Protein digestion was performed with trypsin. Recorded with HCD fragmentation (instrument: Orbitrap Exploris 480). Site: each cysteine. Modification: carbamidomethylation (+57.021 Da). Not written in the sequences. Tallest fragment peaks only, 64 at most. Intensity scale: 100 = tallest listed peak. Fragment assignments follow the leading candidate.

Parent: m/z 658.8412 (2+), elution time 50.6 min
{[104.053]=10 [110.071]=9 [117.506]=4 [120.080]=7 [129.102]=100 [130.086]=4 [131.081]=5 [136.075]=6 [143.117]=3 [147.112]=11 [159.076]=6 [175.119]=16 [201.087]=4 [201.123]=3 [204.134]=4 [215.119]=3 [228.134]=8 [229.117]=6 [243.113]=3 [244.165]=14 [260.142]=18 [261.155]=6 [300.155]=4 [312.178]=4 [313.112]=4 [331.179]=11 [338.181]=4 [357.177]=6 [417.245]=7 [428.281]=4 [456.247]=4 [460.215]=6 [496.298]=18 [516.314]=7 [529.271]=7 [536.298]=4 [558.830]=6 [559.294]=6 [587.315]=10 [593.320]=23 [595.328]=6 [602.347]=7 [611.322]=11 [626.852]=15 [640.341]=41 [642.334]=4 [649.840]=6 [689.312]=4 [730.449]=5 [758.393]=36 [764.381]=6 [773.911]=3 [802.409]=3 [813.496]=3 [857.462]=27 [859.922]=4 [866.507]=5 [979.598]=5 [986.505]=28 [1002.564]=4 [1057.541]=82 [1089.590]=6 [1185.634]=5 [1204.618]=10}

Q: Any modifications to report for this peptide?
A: No, none.

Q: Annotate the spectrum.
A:
m/z 175.119: y1 +R
m/z 312.178: y2 +H
m/z 496.298: y4 +AL
m/z 611.322: y5 +D
m/z 758.393: y6 +F
m/z 857.462: y7 +V
m/z 986.505: y8 +E
m/z 1057.541: y9 +A
m/z 529.271: y9++
m/z 1185.634: y10 +K
m/z 593.320: y10++
m/z 260.142: b2 +MK
m/z 331.179: b3 +A
m/z 559.294: b5 +EV
m/z 243.113: b2-NH3
m/z 649.840: prec-H2O++
m/z 201.087: int AE
m/z 300.155: int AEV
m/z 104.053: immonium M
m/z 110.071: immonium H
m/z 120.080: immonium F

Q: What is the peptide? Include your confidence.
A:
1. MKAEVFDALHR 99%
Further peaks fit a co-eluting peptide: IDSGSQTIVGVNK, 2+, precursor 659.35. Ions: y1 147.112, b2 229.117, y2 261.155, y4 417.245, y5 516.314, b7 689.312, y7 730.449, y11 1089.590, y12 1204.618